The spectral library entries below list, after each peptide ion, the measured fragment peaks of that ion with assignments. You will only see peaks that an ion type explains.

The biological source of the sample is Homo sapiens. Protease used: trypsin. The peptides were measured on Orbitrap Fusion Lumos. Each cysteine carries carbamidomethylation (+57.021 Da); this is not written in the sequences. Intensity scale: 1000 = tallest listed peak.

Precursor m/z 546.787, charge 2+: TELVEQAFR
120.080   826 = imm. F
175.118   455 = y1
185.164   259 = LV-CO internal
203.102   546 = a2
213.087   104 = b2-H2O
213.159   140 = LV internal
231.097   1000 = b2
243.134   105 = EL internal
344.181   193 = b3
521.289   214 = y4
632.318   158 = y5-H2O
650.326   758 = y5
749.395   622 = y6
862.477   779 = y7
Assignment confidence: 0.99